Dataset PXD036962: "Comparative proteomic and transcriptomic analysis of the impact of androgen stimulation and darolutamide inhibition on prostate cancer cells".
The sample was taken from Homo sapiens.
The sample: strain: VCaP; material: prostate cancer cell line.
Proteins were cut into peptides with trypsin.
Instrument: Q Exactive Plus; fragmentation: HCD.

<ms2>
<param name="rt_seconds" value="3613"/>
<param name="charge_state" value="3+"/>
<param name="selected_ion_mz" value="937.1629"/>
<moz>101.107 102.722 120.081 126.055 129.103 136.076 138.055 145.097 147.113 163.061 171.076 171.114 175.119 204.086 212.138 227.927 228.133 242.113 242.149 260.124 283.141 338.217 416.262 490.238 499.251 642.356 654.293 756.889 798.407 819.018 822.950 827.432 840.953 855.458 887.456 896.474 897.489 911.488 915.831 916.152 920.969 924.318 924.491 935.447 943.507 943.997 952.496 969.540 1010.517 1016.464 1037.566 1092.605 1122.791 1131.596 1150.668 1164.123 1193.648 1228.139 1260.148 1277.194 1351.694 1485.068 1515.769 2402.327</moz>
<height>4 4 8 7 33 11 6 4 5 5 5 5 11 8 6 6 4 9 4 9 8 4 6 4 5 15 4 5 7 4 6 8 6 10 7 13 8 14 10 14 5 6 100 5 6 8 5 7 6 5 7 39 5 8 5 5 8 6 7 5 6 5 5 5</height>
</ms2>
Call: KVQQELSRPGM(+15.99)LEM(+15.99)LLPGQPEAVAR
How sure: 0.90
Mods: oxidation on M11 and oxidation on M14; Cleavages seen: 9 of 24; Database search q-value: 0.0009; Source protein: Glutathione synthetase (GSS, P48637); Protein's organism: Homo sapiens
Peak labels:
175.12: y1
416.26: y4
642.36: y6
827.43: y8
924.49: y9
1037.57: y10
1150.67: y11
920.97: y17++
969.54: b8
756.89: b13++
943.51: b16++
338.22: b3-H2O
101.11: a1
915.83: prec-CH4SO+++
242.15: internal AVA
283.14: internal PGQ
499.25: internal QQEL